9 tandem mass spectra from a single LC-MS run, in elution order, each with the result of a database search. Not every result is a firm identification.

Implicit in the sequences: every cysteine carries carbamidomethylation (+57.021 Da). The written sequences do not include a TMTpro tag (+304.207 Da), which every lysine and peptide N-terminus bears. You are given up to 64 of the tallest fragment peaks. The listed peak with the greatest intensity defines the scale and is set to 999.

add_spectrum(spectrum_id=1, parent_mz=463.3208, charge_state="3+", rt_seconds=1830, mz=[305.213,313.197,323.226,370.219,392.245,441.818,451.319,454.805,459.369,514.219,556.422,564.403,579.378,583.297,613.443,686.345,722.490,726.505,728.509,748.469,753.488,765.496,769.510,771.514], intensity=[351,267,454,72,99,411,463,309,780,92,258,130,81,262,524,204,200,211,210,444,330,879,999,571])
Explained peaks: no ion series assigned
Hits: unknown
Measured neutral mass: 1386.941 Da

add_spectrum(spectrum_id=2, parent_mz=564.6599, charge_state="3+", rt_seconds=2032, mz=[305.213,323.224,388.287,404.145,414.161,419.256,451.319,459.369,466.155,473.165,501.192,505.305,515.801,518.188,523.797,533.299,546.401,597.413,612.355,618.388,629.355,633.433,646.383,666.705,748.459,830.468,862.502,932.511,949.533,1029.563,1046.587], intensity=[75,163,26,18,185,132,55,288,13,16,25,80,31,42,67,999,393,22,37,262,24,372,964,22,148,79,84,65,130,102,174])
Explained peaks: 533.299 b3, 646.383 b4, 618.388 a4, 1046.587 y6, 419.256 b1, 1029.563 y6-NH3, 505.305 a3, 305.213 whole tag, 523.797 y6++, 451.319 y1, 629.355 b4-NH3
Hits: {"NGGIYEGVFK": 0.35, "other": 0.65}
Measured neutral mass: 1690.958 Da

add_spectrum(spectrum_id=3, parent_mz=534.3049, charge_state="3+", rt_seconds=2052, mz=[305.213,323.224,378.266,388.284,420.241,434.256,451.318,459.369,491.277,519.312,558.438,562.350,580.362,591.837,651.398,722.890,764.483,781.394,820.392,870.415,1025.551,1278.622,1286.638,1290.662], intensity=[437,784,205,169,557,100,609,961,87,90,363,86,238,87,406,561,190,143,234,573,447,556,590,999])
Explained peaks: 451.318 y1, 420.241 b1, 1025.551 y6, 305.213 whole tag, 651.398 y3, 580.362 y2, 820.392 b4-NH3, 764.483 y4, 562.350 y2-H2O
Hits: {"DRCTLAEK": 0.98}
Mods: only the fixed ones; Protein's organism: Homo sapiens; Measured neutral mass: 1599.893 Da

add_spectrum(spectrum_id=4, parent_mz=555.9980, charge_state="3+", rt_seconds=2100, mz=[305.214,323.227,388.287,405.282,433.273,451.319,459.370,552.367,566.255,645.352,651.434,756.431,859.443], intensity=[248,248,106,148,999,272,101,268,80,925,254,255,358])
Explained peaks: 433.273 b1, 645.352 b3, 859.443 b5, 451.319 y1, 552.367 y2, 651.434 y3, 305.214 whole tag, 405.282 a1
Hits: {"QPDVDRVTK": 0.98}
Mods: only the fixed ones; Protein's organism: Homo sapiens; Measured neutral mass: 1664.972 Da

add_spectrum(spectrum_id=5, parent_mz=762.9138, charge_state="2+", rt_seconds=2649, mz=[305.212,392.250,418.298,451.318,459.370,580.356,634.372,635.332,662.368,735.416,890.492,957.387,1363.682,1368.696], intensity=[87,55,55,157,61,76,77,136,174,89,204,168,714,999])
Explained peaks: 890.492 y4, 451.318 y1, 635.332 b3, 305.212 whole tag, 580.356 y2, 392.250 b1
Hits: {"SQDFYEK": 0.75, "other": 0.25}
Measured neutral mass: 1523.813 Da

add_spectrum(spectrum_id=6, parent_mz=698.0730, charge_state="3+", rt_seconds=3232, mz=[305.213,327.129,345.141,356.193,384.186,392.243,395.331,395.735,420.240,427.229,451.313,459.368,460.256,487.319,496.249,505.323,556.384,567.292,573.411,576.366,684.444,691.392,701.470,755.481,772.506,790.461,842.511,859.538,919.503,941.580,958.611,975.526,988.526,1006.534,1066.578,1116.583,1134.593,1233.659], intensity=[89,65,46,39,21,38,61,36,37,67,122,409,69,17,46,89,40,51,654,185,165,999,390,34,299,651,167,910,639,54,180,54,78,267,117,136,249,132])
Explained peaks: no ion series assigned
Hits: no confident match
Measured neutral mass: 2091.197 Da

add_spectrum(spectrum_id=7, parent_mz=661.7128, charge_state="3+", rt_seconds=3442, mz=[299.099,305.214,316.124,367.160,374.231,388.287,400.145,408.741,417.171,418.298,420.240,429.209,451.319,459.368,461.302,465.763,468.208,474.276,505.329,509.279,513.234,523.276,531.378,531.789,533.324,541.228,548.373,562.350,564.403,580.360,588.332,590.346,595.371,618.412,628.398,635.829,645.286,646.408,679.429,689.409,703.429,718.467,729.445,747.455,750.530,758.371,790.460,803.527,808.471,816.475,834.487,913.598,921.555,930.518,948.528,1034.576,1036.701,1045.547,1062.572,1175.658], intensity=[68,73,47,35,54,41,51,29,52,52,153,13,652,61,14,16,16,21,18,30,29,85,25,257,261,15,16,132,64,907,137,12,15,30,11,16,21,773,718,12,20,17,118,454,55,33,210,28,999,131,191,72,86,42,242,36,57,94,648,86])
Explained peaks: 808.471 y4, 679.429 y3, 451.319 y1, 1062.572 b6, 531.789 b6++, 790.460 y4-H2O, 588.332 b7++, 921.555 y5, 523.276 b6-NH3++, 305.214 whole tag, 564.403 y2
Hits: {"RDTHFTIEDLK": 0.40, "other": 0.60}
Measured neutral mass: 1982.117 Da

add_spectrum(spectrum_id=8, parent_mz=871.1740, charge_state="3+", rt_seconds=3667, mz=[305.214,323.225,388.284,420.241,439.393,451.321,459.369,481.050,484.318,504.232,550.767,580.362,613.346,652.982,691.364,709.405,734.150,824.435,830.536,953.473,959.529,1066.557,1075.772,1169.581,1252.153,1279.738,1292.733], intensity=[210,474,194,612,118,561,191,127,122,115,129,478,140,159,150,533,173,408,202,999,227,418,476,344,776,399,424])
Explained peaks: 953.473 y5, 420.241 b1, 451.321 y1, 709.405 y3, 580.362 y2, 1066.557 y6, 824.435 y4, 305.214 whole tag
Hits: {"DIKPQLELIEDEEK": 0.98}
Mods: only the fixed ones; Protein's organism: Homo sapiens; Measured neutral mass: 2610.500 Da

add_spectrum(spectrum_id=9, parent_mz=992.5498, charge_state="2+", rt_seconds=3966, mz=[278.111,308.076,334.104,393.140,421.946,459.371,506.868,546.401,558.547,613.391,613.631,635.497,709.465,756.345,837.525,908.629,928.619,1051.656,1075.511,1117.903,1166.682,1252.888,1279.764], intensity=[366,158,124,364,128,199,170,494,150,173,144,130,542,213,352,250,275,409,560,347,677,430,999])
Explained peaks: no ion series assigned
Hits: not identified
Measured neutral mass: 1983.085 Da

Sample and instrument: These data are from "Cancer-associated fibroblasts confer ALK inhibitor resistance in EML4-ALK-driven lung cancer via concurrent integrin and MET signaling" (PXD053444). Organism of origin: Homo sapiens. Urea lysis, reduction/alkylation, Lys-C digestion, TMTpro 16-plex labelling, pooling, high-pH reversed-phase fractionation into 24 concatenated fractions; nanoLC C18 120-min gradient, Q Exactive HF-X, top-20 DDA. Sample conditions: run type: fraction series; extract: whole proteome (no phospho-enrichment); tmt channels: vehicle (DMSO) or ALK inhibitor (AL1), monoculture or coculture with fibroblasts, 4 replicates each; fraction: 12.